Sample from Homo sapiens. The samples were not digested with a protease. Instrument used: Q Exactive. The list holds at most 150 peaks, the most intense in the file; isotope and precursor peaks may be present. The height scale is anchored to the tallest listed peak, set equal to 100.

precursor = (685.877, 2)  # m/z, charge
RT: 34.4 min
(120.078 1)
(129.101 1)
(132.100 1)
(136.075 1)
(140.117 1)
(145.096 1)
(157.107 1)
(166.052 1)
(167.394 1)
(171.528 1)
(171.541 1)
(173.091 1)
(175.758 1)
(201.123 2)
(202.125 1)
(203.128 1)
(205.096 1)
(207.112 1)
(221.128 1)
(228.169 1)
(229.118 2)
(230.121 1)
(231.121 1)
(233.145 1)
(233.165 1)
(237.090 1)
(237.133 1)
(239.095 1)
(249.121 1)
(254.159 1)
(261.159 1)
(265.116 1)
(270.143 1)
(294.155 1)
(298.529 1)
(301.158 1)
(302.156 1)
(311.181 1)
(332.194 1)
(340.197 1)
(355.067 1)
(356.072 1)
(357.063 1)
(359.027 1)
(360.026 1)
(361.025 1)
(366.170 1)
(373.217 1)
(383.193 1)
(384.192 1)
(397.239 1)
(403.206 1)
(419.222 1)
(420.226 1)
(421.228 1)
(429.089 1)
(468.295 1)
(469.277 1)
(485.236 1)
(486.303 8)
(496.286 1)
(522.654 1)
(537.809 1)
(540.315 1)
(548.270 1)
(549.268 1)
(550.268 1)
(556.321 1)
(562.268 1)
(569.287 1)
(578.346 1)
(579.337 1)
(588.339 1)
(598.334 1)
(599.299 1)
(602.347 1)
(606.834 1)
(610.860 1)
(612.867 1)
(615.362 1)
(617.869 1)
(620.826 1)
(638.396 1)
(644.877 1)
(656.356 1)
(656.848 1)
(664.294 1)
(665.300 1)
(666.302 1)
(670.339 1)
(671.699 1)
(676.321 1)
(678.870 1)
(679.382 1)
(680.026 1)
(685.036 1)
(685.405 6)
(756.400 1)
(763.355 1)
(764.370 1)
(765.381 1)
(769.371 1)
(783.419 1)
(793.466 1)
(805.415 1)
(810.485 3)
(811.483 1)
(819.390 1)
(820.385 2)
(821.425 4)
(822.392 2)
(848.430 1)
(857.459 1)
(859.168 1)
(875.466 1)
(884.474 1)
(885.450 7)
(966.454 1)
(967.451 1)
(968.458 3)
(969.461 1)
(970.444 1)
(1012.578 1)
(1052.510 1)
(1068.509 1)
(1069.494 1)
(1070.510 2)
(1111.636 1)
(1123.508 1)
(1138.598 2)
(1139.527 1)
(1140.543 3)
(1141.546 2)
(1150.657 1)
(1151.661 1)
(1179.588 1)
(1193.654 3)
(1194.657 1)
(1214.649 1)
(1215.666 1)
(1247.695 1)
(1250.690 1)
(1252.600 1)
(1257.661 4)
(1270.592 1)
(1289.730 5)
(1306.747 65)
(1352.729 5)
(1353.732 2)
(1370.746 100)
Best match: RPLEM(+15.99)IEPRTL
Certainty: 60%
Other possibilities: LDRRDSAALRTP, 15%
What each peak is (top candidate):
ion	m/z
precursor+	1370.75
y4+	486.30
b7+	885.45
b9+	1138.60
y10+	1214.65
y4-NH3+	469.28
b4+	496.29
y7-H2O+	857.46
y7+	875.47
y4-H2O+	468.30
b2-NH3+	237.13
y2+	233.15
b6+	756.40
b2+	254.16
y1+	132.10